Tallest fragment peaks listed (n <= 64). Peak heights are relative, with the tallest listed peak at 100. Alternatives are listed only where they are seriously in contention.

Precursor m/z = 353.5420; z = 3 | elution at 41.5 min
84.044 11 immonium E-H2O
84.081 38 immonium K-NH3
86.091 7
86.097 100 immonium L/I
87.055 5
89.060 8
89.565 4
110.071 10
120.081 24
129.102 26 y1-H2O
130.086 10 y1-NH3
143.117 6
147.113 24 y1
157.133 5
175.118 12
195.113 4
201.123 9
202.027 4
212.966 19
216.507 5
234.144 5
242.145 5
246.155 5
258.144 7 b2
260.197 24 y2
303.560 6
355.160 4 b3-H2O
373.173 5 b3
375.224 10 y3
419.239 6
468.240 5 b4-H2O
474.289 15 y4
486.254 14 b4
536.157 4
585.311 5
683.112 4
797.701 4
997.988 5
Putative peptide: KEDLVVDLK 99%
Formula: C47H83N11O16 | Matched intensity: 63% | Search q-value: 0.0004 | Protein match: Nesprin-2 (SYNE2, F1MF78) | Location: 4060-4068 | Organism: Bos taurus

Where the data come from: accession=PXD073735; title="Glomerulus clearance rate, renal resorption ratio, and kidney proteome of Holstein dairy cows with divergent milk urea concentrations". Sample organism: Bos taurus. The sample: strain: German Holstein; material: kidney cortex and medulla; medium: total mixed ration, 15% crude protein. Digest: trypsin. Acquired on Q Exactive HF.